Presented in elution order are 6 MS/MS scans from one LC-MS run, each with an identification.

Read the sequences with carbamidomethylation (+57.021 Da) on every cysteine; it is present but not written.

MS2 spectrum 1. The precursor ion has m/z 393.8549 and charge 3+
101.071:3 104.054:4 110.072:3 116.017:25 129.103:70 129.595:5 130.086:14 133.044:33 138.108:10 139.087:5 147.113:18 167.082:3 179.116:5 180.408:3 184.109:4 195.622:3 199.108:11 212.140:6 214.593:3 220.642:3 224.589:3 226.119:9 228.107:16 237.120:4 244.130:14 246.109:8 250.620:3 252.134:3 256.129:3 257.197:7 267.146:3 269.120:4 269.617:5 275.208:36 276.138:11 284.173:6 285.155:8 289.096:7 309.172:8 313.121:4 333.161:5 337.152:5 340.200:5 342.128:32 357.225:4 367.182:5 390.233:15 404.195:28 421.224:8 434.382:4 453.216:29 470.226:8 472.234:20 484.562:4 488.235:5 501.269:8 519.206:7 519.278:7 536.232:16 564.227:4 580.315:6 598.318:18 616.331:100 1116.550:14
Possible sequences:
#1 M(ox)KGACPEDKK, 99%
Precursor mass error: +0.4 ppm | Intensity explained: 63% | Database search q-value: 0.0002 | Precursor neutral mass: 1178.543 Da
What each peak is: 147.113 -> y(1), 275.208 -> y(2), 138.108 -> y(2)(2+), 390.233 -> y(3), 195.622 -> y(3)(2+), 519.278 -> y(4), 616.331 -> y(5), 276.138 -> b(2), 333.161 -> b(3), 167.082 -> b(3)(2+), 404.195 -> b(4), 564.227 -> b(5), 129.103 -> y(1)-H2O, 130.086 -> y(1)-NH3, 257.197 -> y(2)-H2O, 129.595 -> y(2)-NH3(2+), 501.269 -> y(4)-H2O, 598.318 -> y(5)-H2O, 212.140 -> b(2)-CH4SO, 340.200 -> b(4)-CH4SO, 536.232 -> a(5), 289.096 -> int(GAC), 342.128 -> int(PED), 470.226 -> int(PEDK), 104.054 -> Imm-M, 133.044 -> Imm-C(cam)

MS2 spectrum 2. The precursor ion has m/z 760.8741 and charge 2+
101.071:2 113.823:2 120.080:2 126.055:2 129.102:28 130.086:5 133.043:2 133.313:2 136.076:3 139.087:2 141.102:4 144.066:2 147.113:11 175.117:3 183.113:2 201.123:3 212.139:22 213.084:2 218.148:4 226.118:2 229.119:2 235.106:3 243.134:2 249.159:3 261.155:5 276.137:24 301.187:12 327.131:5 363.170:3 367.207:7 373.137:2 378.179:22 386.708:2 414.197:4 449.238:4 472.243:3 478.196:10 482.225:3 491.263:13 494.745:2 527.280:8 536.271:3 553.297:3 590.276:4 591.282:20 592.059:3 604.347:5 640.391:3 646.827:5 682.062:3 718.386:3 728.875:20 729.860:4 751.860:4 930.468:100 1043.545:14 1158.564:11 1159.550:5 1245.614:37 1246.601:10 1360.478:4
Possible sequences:
#1 M(ox)KSDLPDNILCAK, 99%
Precursor mass error: -2.5 ppm | Intensity explained: 77% | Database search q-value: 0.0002 | Precursor neutral mass: 1519.734 Da
What each peak is: 147.113 -> y(1), 218.148 -> y(2), 378.179 -> y(3), 491.263 -> y(4), 604.347 -> y(5), 718.386 -> y(6), 930.468 -> y(8), 1043.545 -> y(9), 1158.564 -> y(10), 1245.614 -> y(11), 276.137 -> b(2), 363.170 -> b(3), 478.196 -> b(4), 591.282 -> b(5), 129.102 -> y(1)-H2O, 130.086 -> y(1)-NH3, 201.123 -> y(2)-NH3, 212.139 -> b(2)-CH4SO, 414.197 -> b(4)-CH4SO, 527.280 -> b(5)-CH4SO, 728.875 -> prec-CH4SO(2+), 751.860 -> prec-H2O(2+), 213.084 -> int(PD), 229.119 -> int(DL), 327.131 -> int(PDN), 553.297 -> int(PDNIL), 133.043 -> Imm-C(cam)

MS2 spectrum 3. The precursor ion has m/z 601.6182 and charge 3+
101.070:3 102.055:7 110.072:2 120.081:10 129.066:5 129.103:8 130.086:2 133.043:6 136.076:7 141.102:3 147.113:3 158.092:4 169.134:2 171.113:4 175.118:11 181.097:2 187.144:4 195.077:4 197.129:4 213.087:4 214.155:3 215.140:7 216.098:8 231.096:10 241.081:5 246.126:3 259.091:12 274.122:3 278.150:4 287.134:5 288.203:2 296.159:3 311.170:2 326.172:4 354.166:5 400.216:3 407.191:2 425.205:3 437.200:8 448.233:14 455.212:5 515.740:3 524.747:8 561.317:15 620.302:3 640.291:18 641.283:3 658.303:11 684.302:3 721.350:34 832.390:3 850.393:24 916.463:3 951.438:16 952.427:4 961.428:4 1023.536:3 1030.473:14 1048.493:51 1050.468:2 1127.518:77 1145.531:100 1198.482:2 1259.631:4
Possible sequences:
#1 EELTNAPPTECLCLR, 99%
Precursor mass error: -0.6 ppm | Intensity explained: 69% | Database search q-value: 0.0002 | Precursor neutral mass: 1801.833 Da
What each peak is: 175.118 -> y(1), 288.203 -> y(2), 448.233 -> y(3), 561.317 -> y(4), 721.350 -> y(5), 850.393 -> y(6), 951.438 -> y(7), 1048.493 -> y(8), 524.747 -> y(8)(2+), 1145.531 -> y(9), 259.091 -> b(2), 658.303 -> b(6), 158.092 -> y(1)-NH3, 1030.473 -> y(8)-H2O, 515.740 -> y(8)-H2O(2+), 241.081 -> b(2)-H2O, 354.166 -> b(3)-H2O, 455.212 -> b(4)-H2O, 640.291 -> b(6)-H2O, 641.283 -> b(6)-NH3, 102.055 -> a(1), 231.096 -> a(2), 187.144 -> int(LT-CO), 197.129 -> int(LT-H2O), 215.140 -> int(LT), 216.098 -> int(TN), 246.126 -> int(CL-CO), 274.122 -> int(CL), 278.150 -> int(PPT-H2O), 287.134 -> int(TNA), 296.159 -> int(PPT), 400.216 -> int(LTNA), 425.205 -> int(PPTE), 133.043 -> Imm-C(cam)

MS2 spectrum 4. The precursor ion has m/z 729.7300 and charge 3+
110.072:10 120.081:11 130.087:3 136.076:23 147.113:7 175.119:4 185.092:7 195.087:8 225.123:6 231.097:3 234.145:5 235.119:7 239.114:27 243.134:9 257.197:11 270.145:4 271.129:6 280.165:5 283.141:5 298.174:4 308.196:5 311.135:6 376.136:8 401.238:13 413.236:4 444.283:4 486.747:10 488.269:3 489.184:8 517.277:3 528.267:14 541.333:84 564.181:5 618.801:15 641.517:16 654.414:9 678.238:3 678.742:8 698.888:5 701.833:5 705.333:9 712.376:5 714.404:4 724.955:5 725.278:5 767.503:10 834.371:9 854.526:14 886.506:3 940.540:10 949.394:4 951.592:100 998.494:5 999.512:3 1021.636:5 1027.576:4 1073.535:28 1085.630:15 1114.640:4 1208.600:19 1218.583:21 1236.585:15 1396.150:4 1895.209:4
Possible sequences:
#1 THKPHLEETYPSILPPISK, 99%
Precursor mass error: -2.5 ppm | Intensity explained: 68% | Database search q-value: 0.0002 | Precursor neutral mass: 2186.168 Da
What each peak is: 147.113 -> y(1), 234.145 -> y(2), 444.283 -> y(4), 541.333 -> y(5), 654.414 -> y(6), 767.503 -> y(7), 854.526 -> y(8), 951.592 -> y(9), 1114.640 -> y(10), 239.114 -> b(2), 714.404 -> b(6), 486.747 -> b(8)(2+), 1073.535 -> b(9), 1236.585 -> b(10), 618.801 -> b(10)(2+), 130.087 -> y(1)-NH3, 528.267 -> b(9)-H2O(2+), 1218.583 -> b(10)-H2O, 701.833 -> b(12)-H2O(2+), 1208.600 -> a(10), 185.092 -> int(PS), 225.123 -> int(LE-H2O), 231.097 -> int(ET), 235.119 -> int(PH), 243.134 -> int(LE), 280.165 -> int(PSI-H2O), 298.174 -> int(PSI), 308.196 -> int(LPP), 110.072 -> Imm-H, 136.076 -> Imm-Y

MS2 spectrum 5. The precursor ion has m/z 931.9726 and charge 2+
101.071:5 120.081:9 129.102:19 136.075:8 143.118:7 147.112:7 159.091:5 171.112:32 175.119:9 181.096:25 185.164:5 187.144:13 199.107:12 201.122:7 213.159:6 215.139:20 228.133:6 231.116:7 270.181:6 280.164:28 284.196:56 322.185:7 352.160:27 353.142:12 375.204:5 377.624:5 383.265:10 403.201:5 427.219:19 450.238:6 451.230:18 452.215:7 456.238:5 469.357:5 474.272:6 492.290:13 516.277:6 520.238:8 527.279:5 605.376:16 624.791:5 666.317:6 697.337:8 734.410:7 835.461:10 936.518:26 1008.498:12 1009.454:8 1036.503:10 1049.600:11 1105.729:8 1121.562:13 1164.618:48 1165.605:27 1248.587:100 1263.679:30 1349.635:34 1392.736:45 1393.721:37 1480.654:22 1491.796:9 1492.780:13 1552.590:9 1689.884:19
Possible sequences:
#1 GIIVMTPDLENVMTAMK, 99%
Precursor mass error: -2.4 ppm | Intensity explained: 35% | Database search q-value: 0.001 | Precursor neutral mass: 1861.931 Da
What each peak is: 147.112 -> y(1), 450.238 -> y(4), 1036.503 -> y(9), 1248.587 -> y(11), 624.791 -> y(11)(2+), 1349.635 -> y(12), 171.112 -> b(2), 284.196 -> b(3), 383.265 -> b(4), 129.102 -> y(1)-H2O, 666.317 -> y(12)-H2O(2+), 1165.605 -> b(11)-H2O, 143.118 -> a(2), 403.201 -> int(VMTA), 427.219 -> int(TPDL)
Probable second peptide in the scan: GNPTVEVDLTTELGLFR, 2+, precursor 930.99. Ions: 175.119 -> y(1), 322.185 -> y(2), 492.290 -> y(4), 605.376 -> y(5), 835.461 -> y(7), 936.518 -> y(8), 1049.600 -> y(9), 1164.618 -> y(10), 1392.736 -> y(12), 1491.796 -> y(13)

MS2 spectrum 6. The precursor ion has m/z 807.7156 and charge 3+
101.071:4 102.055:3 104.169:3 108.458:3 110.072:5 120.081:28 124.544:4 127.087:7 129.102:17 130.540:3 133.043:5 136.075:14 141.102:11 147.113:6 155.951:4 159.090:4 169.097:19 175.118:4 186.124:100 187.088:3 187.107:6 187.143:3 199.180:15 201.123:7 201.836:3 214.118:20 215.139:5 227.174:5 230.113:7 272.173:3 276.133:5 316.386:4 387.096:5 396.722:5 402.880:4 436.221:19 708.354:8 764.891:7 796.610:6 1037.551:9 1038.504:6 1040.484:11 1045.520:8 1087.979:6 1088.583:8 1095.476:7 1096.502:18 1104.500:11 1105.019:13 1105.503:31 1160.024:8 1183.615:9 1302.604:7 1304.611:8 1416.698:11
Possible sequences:
#1 NVEDCFQLLEEHMVQISAMK, 90%
Precursor mass error: +3.1 ppm | Intensity explained: 43% | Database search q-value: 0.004 | Precursor neutral mass: 2420.125 Da
What each peak is: 147.113 -> y(1), 436.221 -> y(4), 1302.604 -> y(11), 708.354 -> y(12)(2+), 764.891 -> y(13)(2+), 1104.500 -> y(18)(2+), 214.118 -> b(2), 129.102 -> y(1)-H2O, 186.124 -> a(2), 101.071 -> Imm-Q, 102.055 -> Imm-E, 110.072 -> Imm-H, 120.081 -> Imm-F, 133.043 -> Imm-C(cam)

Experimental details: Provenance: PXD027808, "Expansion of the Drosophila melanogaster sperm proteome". Source species: Drosophila melanogaster. Enzyme used for proteolysis: trypsin. Measured on Q Exactive.